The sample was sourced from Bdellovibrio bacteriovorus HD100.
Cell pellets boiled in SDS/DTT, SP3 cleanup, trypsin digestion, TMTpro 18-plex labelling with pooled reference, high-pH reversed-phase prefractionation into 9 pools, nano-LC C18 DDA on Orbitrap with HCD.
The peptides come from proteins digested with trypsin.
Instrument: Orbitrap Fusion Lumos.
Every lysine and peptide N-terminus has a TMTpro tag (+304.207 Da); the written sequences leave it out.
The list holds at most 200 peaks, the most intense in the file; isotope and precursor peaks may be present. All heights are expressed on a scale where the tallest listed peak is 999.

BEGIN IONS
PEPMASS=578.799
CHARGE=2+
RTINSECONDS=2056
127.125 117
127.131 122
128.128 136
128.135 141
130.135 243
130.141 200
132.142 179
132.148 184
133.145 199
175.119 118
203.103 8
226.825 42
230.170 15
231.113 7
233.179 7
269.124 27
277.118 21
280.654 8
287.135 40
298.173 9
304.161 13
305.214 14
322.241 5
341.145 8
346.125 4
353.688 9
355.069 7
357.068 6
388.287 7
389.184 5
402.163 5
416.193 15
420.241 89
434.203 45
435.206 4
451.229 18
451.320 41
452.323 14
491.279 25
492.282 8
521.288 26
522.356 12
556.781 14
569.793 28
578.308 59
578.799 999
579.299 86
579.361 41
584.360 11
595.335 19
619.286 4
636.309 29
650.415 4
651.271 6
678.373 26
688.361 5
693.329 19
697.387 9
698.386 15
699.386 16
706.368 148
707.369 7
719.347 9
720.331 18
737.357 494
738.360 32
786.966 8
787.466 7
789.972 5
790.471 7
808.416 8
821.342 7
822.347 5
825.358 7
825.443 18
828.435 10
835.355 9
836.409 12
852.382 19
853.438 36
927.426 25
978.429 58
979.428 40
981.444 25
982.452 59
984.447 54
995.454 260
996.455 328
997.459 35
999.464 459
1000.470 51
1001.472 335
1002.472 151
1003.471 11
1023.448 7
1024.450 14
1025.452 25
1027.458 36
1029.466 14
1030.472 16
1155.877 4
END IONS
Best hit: DTGQFER
Assignment confidence: very strong
Also possible: nothing close
Modifications: only the fixed ones | Formula: C43[13C]7H78N12[15N]2O17 | Matched intensity: 59% | Backbone bonds with an ion: 5 of 6 | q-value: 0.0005 | Source protein: ABC transporter permease (sufB, Q6MRA6) | Organism: Bdellovibrio bacteriovorus | Residues the ladder does not order: G3-Q4
Assignments:
- tag reporter, 127.125
- tag reporter, 127.131
- tag reporter, 128.128
- tag reporter, 128.135
- tag reporter, 130.135
- tag reporter, 130.141
- tag reporter, 132.142
- tag reporter, 132.148
- tag reporter, 133.145
- y1+, 175.119
- y2-NH3+, 287.135
- y2+, 304.161
- whole tag, 305.214
- b1+, 420.241
- y3-NH3+, 434.203
- y3-NH3+ M+1, 435.206
- y3+, 451.229
- b2+, 521.288
- parent-H2O++, 569.793
- parent++, 578.799
- parent++ M+1, 579.299
- y5-NH3+, 619.286
- y5+, 636.309
- a4+, 678.373
- b4-H2O+, 688.361
- b4+, 706.368
- b4+ M+1, 707.369
- y6-H2O+, 719.347
- y6-NH3+, 720.331
- y6+, 737.357
- y6+ M+1, 738.360
- a5+, 825.443
- b5-NH3+, 836.409
- b5+, 853.438